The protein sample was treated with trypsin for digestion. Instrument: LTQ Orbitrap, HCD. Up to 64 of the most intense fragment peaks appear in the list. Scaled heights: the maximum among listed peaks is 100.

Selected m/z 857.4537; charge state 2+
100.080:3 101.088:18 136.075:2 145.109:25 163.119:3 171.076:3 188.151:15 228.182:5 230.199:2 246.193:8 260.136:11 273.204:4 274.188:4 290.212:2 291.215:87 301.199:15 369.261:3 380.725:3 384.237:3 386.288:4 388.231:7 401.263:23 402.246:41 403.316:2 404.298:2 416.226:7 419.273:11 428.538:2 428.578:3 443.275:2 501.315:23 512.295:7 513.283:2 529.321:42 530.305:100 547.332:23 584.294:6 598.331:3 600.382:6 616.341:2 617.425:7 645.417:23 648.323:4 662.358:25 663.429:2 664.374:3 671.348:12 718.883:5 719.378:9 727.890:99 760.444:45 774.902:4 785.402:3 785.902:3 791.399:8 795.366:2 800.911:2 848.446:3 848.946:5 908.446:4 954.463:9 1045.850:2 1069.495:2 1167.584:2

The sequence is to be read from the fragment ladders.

At charge 2+, a precursor m/z of 857.4537 gives a neutral mass of 1712.893 Da.

y ions: C-terminus first, starting mass water plus a proton (19.018):
y1 291.215: +272.197 = K(+144.10)
y2 419.273: +128.058 = Q
y3 547.332: +128.059 = Q
y4 662.358: +115.026 = D
y5 791.399: +129.041 = E
y6 954.463: +163.064 = Y
y7 1069.495: +115.032 = D
Mass difference, last y ion to MH+: 644.41 = a stretch that the mass alone does not identify

b ladder, read from the N-terminal end, beginning with a proton (1.007):
b1 260.136: +259.129 = D with the terminal +144.10
b3 645.417: +385.281 = possibly K(+144.10) + L/I
b4 760.444: +115.027 = D
b ion 1167.584: +407.140 = a stretch that the mass alone does not identify
Whole peptide (MH+, less water) minus the last b ion: 528.31 = a stretch that the mass alone does not identify

The steps fix [iTRAQ4plex]-D[385.281 Da]DYEDQQK[iTRAQ4plex], where a mass stands for residues that they leave open.

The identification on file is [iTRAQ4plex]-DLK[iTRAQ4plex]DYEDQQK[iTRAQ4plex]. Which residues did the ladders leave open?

385.281 Da is LK[iTRAQ4plex], whose residues add up to 385.281.
The whole peptide comes to 1712.895 Da, against 1712.893 measured.

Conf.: almost certain, 99%
Peak assignments: 291.22 [y_1 +K[iTRAQ4plex]] | 419.27 [y_2 +Q] | 547.33 [y_3 +Q] | 662.36 [y_4 +D] | 791.40 [y_5 +E] | 954.46 [y_6 +Y] | 1069.50 [y_7 +D] | 671.35 [y_8(2+) +K[iTRAQ4plex]] | 727.89 [y_9(2+) +L] | 260.14 [b_1 +[iTRAQ4plex]-D] | 645.42 [b_3 +LK[iTRAQ4plex]] | 760.44 [b_4 +D] | 1167.58 [b_7 +YED] | 584.29 [b_7(2+)] | 648.32 [b_8(2+) +Q] | 273.20 [y_1-H2O] | 274.19 [y_1-NH3] | 401.26 [y_2-H2O] | 402.25 [y_2-NH3] | 529.32 [y_3-H2O] | 530.31 [y_3-NH3] | 718.88 [y_9-H2O(2+)] | 719.38 [y_9-NH3(2+)] | 617.43 [a_3] | 848.45 [p-H2O(2+)] | 848.95 [p-NH3(2+)] | 386.29 [int. LK[iTRAQ4plex]] | 388.23 [int. K[iTRAQ4plex]D] | 501.32 [int. LK[iTRAQ4plex]D] | 664.37 [int. LK[iTRAQ4plex]DY] | 136.08 [immonium Y] | 145.11 [cleaved tag]